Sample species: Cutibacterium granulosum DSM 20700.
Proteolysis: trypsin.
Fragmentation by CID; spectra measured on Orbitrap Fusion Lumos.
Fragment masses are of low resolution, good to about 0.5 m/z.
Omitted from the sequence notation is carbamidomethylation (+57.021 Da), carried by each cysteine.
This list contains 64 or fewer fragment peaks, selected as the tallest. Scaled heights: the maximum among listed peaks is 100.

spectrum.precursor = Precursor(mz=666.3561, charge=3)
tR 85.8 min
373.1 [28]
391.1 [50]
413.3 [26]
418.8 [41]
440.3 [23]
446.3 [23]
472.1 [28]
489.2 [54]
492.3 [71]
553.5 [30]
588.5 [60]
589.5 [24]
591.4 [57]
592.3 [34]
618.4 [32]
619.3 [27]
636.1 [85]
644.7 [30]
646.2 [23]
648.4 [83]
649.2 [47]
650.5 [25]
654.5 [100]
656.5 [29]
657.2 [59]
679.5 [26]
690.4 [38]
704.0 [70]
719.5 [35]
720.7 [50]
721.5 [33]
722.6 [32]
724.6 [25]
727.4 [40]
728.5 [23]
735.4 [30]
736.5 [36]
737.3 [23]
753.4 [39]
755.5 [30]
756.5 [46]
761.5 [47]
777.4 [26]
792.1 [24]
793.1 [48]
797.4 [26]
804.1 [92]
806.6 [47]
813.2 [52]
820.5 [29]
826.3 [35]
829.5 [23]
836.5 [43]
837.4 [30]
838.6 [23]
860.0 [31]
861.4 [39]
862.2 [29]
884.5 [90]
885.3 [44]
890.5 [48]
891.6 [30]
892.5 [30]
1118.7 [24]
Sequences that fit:
  SDAVLAVAGLHAMAVVTTDR - 99%
Modifications: none
Explained intensity: 36%
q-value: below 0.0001
Measured neutral mass: 1996.046 Da
Fragment ions:
y3: 391.1
b10-18^2: 440.3
y4: 492.3
b12^2: 553.5
y5: 591.4
y12^2: 636.1
b14^2: 654.5
b7: 656.5
y6: 690.4
b15^2: 704.0
b8: 727.4
b8 13C: 728.5
b16^2: 753.4
y15^2: 756.5
y7: 761.5
b17^2: 804.1
y16^2: 813.2
y8: 892.5